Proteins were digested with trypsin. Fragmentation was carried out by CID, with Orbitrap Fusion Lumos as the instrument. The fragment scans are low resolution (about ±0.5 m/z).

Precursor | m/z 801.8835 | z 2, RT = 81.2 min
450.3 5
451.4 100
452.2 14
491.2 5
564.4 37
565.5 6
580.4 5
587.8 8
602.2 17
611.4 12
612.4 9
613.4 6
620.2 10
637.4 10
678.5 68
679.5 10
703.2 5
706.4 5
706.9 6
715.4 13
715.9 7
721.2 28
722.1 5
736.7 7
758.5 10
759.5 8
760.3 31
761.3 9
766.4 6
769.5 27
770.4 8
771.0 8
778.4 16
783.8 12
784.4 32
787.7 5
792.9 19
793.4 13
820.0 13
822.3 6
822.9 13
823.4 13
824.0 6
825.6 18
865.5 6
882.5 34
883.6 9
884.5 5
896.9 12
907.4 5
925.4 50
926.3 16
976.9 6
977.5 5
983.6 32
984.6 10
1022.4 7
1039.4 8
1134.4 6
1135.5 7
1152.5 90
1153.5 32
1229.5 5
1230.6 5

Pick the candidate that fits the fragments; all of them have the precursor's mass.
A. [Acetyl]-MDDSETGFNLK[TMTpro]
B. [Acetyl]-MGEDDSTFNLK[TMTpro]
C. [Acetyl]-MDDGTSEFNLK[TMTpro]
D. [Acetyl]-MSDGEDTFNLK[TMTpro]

Answer: A
The matched b and y ions number 14 for A, 10 for B, 9 for C and 10 for D.

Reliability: near certain, 99%
Fragment matches:
y1	451.4
b10	1152.5
y3	678.5
b8	925.4
y2	564.4
y5	882.5
b10 13C	1153.5
y6	983.6
b7-H2O	760.3
b6	721.2
precursor-H2O 2+	792.9
y4	825.6
b5-H2O	602.2
b8 13C	926.3
b7	778.4
y1 13C	452.2
y10 2+	715.4
y6 13C	984.6
b5	620.2
y3 13C	679.5
y5 13C	883.6
b7-H2O 13C	761.3
b9	1039.4
b9-NH3	1022.4
b10-NH3	1135.5
b10-H2O	1134.4
y5-NH3	865.5
y2 13C	565.5
b8-H2O	907.4
b6 13C	722.1
b4	491.2
b6-H2O	703.2